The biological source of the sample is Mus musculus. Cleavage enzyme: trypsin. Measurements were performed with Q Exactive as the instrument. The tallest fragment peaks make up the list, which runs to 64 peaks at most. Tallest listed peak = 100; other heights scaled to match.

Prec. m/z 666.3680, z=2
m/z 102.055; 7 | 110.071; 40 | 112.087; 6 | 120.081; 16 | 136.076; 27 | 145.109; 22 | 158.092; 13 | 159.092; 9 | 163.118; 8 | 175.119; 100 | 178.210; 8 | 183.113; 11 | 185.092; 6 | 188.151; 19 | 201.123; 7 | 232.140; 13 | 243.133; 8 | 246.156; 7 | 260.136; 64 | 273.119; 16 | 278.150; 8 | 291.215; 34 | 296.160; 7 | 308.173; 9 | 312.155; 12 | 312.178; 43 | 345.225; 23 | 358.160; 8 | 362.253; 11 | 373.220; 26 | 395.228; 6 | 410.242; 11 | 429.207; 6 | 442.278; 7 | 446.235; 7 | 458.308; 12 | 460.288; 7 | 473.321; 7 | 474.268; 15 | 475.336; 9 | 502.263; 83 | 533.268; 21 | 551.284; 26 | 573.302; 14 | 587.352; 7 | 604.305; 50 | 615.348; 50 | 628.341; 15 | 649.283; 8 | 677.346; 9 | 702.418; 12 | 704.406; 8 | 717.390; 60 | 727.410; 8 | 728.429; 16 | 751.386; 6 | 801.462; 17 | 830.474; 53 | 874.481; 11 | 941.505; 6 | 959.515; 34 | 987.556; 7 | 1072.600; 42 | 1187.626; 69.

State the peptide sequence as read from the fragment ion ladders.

Precursor: m/z 666.3680; charge: 2+; neutral mass: 1330.721 Da.

With water plus a proton (19.018) as the starting point, the y ladder from the C-terminus reads:
y1 175.119: +156.101 = R
y ion 446.235: +271.116 = a gap that could be D + R
y ion 533.268: +87.033 = S
y ion 604.305: +71.037 = A
y ion 717.390: +113.085 = L/I
y ion 830.474: +113.084 = L/I
y ion 959.515: +129.041 = E
y ion 1072.600: +113.085 = L/I
Taking the last y ion from MH+ leaves 259.13 = D with the terminal +144.10

The b series is read from the N-terminus and starts from a proton (1.007):
b1 260.136: +259.129 = D with the terminal +144.10
b2 373.220: +113.084 = L/I
b3 502.263: +129.043 = E
b4 615.348: +113.085 = L/I
b5 728.429: +113.081 = L/I

Reading, N- to C-terminus: (+144.10)-DLELLAS[gap 271.116]R (unresolved stretches are given as masses). I and L are not distinguished.

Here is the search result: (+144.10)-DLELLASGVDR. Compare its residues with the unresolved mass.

The gap of 271.116 is GVD, calculated 271.117.
Peptide mass: 1330.721 Da (calculated).

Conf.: almost certain, 99%
Peak identities: 175.119 (y1), 446.235 (y4), 533.268 (y5), 604.305 (y6), 717.390 (y7), 830.474 (y8), 959.515 (y9), 1072.600 (y10), 260.136 (b1), 373.220 (b2), 502.263 (b3), 615.348 (b4), 728.429 (b5), 158.092 (y1-NH3), 273.119 (y2-NH3), 429.207 (y4-NH3), 941.505 (y9-H2O), 232.140 (a1), 345.225 (a2), 474.268 (a3), 587.352 (a4), 243.133 (internal LE), 102.055 (imm. E), 112.087 (imm. R-NH3), 145.109 (whole tag)